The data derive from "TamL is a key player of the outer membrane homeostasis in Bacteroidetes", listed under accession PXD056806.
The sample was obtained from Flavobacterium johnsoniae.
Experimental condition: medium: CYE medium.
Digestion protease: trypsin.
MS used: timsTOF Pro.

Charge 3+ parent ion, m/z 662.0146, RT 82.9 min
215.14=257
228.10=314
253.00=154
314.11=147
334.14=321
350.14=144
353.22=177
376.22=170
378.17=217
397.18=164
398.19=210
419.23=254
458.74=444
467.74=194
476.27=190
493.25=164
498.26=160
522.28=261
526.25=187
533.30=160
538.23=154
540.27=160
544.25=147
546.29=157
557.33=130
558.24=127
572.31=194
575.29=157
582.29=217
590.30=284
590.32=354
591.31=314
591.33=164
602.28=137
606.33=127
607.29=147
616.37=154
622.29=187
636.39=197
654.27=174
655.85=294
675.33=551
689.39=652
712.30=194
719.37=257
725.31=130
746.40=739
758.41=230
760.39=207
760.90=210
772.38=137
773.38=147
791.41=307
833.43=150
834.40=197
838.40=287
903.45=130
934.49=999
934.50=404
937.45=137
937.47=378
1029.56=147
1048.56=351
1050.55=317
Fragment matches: 476.27 y4+; 533.30 y5+ +G; 590.32 y6+ +G; 689.39 y7+ +V; 746.40 y8+ +G; 833.43 y9+ +S; 934.49 y10+ +T; 467.74 y10++; 334.14 b3+ +AFD; 675.33 b6+ +LID; 838.40 b7+ +Y; 937.47 b8+ +V; 1050.55 b9+ +I; 572.31 y6-H2O+; 458.74 y10-H2O++; 1029.56 y11-H2O+; 760.39 y15-H2O++; 760.90 y15-NH3++; 215.14 internal-IT; 376.22 internal-YVI; 378.17 internal-DYV
Possible identities: {"AFDLIDYVITSGVGGESIK": 0.99}
Elemental formula: C90H142N20O30; Calculated mass: 1983.0201 Da; Intensity explained: 46%; Backbone bonds with an ion: 11 of 18; Source protein: TonB-linked outer membrane protein, SusC/RagA family (SAMN05444388_11091, A0A1M5SQC9); Protein positions: 929-947; Protein's organism: Flavobacterium johnsoniae; Measured neutral mass: 1983.022 Da; Stretches of unproven order: A1-D3, L4-D6, E16-K19